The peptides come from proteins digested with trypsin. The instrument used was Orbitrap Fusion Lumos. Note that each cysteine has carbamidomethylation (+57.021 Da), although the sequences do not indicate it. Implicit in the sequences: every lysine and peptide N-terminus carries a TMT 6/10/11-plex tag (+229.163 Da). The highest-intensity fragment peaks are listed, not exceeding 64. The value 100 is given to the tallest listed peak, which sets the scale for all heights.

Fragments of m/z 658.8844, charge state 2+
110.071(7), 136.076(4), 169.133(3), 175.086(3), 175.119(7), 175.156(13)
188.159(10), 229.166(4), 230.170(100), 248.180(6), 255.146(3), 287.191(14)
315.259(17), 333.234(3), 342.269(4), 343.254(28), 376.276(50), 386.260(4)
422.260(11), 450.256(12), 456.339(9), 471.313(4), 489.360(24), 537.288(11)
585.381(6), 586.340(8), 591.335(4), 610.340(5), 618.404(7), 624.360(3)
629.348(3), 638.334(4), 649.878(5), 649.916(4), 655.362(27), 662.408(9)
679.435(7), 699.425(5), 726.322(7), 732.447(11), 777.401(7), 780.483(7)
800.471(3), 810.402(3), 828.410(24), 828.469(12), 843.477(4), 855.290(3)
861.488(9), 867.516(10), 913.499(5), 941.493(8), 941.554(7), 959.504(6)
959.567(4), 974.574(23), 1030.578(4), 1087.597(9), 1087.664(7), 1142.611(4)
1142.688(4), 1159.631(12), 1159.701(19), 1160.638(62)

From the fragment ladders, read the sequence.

Converting the precursor at m/z 658.8844 (2+) to neutral mass gives 1315.754 Da.

Series: y; read from: C-terminus; start: water plus a proton (19.018):
y1 376.276: +357.258 = K(+229.16)
y2 489.360: +113.084 = L/I
y3 679.435: +190.075 = W(+3.99)
y4 780.483: +101.048 = T
y5 867.516: +87.033 = S
y6 1030.578: +163.062 = Y
How far from the last y ion to MH+? 286.18 = G with the terminal +229.16

Beginning at a proton (1.007), read the b ions from the N-terminus:
b1 287.191: +286.184 = G with the terminal +229.16
b2 450.256: +163.065 = Y
b3 537.288: +87.032 = S
b4 638.334: +101.046 = T
b5 828.410: +190.076 = W(+3.99)
b6 941.493: +113.083 = L/I
Taking water and the last b ion from MH+ leaves 357.26 = K(+229.16)

Matched to GYSTW(kyn)LK, 1315.754 Da calc. The masses do not tell L from I, so that choice is not read from the ladders.

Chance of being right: 0.90
Annotation:
ion	m/z
imm. Y	136.076
tag ion	230.170
b1	287.191
y1	376.276
a2	422.260
b2	450.256
y2	489.360
b3	537.288
a4	610.340
b4	638.334
p-H2O 2+	649.878
y3-NH3	662.408
y3	679.435
y4	780.483
b5-H2O	810.402
b5	828.410
y5	867.516
a6	913.499
b6	941.493
y6	1030.578